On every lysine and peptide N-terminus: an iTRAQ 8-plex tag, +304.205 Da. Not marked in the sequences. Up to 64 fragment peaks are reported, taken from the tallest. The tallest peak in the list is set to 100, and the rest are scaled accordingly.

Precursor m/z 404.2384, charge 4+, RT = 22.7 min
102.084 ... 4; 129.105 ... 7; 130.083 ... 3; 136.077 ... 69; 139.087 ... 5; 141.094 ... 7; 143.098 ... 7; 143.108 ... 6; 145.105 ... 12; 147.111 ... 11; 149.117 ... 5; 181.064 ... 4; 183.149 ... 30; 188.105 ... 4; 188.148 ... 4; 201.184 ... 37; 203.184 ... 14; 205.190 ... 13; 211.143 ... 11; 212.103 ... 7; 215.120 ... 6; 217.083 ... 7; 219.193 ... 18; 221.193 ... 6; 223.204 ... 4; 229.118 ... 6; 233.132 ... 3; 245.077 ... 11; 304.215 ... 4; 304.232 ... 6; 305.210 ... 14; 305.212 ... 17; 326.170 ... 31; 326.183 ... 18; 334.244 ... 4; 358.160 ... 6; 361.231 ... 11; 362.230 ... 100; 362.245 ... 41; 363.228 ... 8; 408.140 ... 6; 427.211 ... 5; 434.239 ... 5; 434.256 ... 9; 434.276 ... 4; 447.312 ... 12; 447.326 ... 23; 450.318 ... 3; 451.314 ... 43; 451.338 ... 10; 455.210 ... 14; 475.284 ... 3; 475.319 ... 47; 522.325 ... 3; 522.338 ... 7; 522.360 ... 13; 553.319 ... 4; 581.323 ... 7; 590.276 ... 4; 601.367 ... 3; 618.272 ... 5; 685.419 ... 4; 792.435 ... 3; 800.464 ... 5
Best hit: GIPLDEYAK, confident
Modifications: only the fixed ones
Calculated mass: 1612.9286 Da
Matched intensity: 48%
Bonds covered: 6 of 8
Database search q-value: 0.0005
Protein: Ribulose bisphosphate carboxylase (rbcL, A0A097QQY5)
Residues: 418-426
Organism: Thermococcus eurythermalis
Observed mass: 1612.924 Da
Order not shown by the fragments: P3-D5
Fragment ions: 136.077 immonium Y | 305.212 whole tag | 326.170 PLD internal | 334.244 a1 | 358.160 LDE internal | 362.230 b1 | 363.228 b1 isotope | 408.140 DEY internal | 434.276 y1-NH3 | 447.326 a2 | 451.314 y1 | 455.210 PLDE internal | 475.319 b2 | 522.360 y2 | 618.272 PLDEY internal | 685.419 y3 | 800.464 b5

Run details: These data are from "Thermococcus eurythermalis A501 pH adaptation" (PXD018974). The sample was taken from Thermococcus eurythermalis. Experimental condition: strain: A501; material: cells; medium: Thermococcales rich medium; time: mid-exponential phase; mixed conditions: pH 4, pH 7 (control), pH 9; genome: CP008887-CP008888. Digested with trypsin. The mass spectrometer used for acquisition was TripleTOF 5600.